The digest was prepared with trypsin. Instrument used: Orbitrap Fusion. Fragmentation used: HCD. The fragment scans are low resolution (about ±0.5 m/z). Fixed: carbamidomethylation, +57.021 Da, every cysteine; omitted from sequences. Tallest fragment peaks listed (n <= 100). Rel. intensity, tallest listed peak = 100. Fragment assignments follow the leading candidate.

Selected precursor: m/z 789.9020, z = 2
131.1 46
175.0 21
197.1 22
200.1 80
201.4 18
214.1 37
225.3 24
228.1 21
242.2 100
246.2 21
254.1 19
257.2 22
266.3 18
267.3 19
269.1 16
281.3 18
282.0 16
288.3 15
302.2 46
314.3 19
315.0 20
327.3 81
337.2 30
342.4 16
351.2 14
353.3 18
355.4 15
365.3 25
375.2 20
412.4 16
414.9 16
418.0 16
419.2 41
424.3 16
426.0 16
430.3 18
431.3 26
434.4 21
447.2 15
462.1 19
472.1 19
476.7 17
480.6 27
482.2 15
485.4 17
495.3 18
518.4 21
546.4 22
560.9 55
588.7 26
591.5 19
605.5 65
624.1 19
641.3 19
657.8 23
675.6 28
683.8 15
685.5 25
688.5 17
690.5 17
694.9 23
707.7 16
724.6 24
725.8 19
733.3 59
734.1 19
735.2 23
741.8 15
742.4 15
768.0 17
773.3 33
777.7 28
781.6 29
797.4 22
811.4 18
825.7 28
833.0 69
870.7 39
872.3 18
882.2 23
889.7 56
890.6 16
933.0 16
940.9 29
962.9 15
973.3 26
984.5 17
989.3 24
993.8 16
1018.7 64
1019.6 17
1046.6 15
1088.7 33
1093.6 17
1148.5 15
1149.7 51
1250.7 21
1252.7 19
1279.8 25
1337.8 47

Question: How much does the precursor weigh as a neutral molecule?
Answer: It comes to 1577.789 Da, via (m/z − 1.00728) × 2.

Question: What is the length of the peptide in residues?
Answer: 14 residues long.

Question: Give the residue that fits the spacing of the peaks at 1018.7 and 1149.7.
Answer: The residue mass of methionine (M) is 131.0, which matches the gap of 131.0.

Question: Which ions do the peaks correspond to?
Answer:
* 419.2 = y3 +LMR
* 518.4 = y4 +V
* 605.5 = y5 +S
* 889.7 = y8 +GVQ
* 1018.7 = y9 +E
* 1149.7 = y10 +M
* 1250.7 = y11 +T
* 1337.8 = y12 +S
* 242.2 = b2 +LQ
* 430.3 = b4 +ST
* 690.5 = b6 +ME
* 225.3 = b2-NH3
* 412.4 = b4-H2O
* 733.3 = y6 or y13^2
* 890.6 = y8 M+1
* 1019.6 = y9 M+1

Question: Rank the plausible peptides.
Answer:
1. LQSTMEGVQSVLMR	0.99

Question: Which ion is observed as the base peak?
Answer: m/z 242.2 is b2: the first 2 residues (LQ), charge 1+.

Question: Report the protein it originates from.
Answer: Sel1 domain protein repeat-containing protein (TK0001_2485, A0A2N9ANZ4), residues 569 to 582; the same sequence is also encoded elsewhere (other genes: 1).

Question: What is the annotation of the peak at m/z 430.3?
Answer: The ion observed at m/z 430.3 is b4. It represents the first 4 residues (LQST), charge 1+.